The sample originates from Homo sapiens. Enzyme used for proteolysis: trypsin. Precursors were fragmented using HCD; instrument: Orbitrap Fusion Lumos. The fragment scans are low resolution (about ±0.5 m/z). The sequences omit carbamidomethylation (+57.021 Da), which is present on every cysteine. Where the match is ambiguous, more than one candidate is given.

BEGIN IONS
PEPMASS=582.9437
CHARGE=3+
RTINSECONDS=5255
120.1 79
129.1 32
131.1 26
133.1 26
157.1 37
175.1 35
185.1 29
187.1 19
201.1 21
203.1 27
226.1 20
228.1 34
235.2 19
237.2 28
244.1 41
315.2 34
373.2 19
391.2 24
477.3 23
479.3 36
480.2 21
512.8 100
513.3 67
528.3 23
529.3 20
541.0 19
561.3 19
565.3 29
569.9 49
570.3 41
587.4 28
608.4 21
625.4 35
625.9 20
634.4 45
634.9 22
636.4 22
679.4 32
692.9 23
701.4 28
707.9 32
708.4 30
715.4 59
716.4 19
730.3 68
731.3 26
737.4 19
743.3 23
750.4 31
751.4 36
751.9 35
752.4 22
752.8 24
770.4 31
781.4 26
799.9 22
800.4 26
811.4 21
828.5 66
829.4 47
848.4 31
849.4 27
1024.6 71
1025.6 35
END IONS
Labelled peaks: 120.1 [imm(F)], 129.1 [y1-H2O], 187.1 [b3++], 226.1 [b2-H2O], 244.1 [b2], 373.2 [b3], 634.4 [b11++], 730.3 [y6], 731.3 [y6 isotope]
Match: KN(+0.98)EGVIEFVSYSDMK, favoured